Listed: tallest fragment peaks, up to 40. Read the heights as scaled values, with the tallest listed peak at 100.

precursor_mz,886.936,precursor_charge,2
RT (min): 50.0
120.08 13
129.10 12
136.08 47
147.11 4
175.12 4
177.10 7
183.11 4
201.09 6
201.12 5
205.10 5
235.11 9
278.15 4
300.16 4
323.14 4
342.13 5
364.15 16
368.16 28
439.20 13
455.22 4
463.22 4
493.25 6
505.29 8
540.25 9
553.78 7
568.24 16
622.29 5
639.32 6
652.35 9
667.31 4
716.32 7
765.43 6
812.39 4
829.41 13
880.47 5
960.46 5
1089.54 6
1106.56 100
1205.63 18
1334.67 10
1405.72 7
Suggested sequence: GFYAEVPEDLFNLMK
Chance of being right: 0.99
Chemical formula: C83H121N17O24S
Calculated monoisotopic mass: 1771.8491 Da
From protein: Small ribosomal subunit protein uS15 (rps15, Q6LWX5)
Protein positions: 79-93
Species: Methanococcus maripaludis
Measured neutral mass: 1771.857 Da
Termini: one end was not made by the enzyme
Order not fixed by the main ion series: G1-F2, P7-E8, N12-L13
Peak assignments: 147.11 y_1, 278.15 y_2, 505.29 y_4, 652.35 y_5, 765.43 y_6, 880.47 y_7, 1106.56 y_9, 553.78 y_9(2+), 1205.63 y_10, 1334.67 y_11, 1405.72 y_12, 205.10 b_2, 368.16 b_3, 439.20 b_4, 568.24 b_5, 667.31 b_6, 129.10 y_1-H2O, 1089.54 y_9-NH3, 177.10 a_2, 540.25 a_5, 201.09 internal AE, 235.11 internal YA, 300.16 internal AEV, 342.13 internal PED, 364.15 internal YAE, 455.22 internal EVPE, 463.22 internal YAEV, 120.08 immonium F, 136.08 immonium Y

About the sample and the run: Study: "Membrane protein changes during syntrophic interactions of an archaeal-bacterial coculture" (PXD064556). The study covers Nitratidesulfovibrio vulgaris str. Hildenborough and Methanococcus maripaludis S2. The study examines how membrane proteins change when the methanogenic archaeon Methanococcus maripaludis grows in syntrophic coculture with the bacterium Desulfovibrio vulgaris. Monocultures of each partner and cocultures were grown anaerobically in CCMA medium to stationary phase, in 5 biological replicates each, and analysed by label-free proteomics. Recorded for this sample: treatment: monoculture; material: whole cells; medium: CCMA medium, anaerobic, 37 °C; time: stationary phase. Proteins were cut into peptides with trypsin. The instrument was Orbitrap Exploris 480, and the fragmentation method was HCD.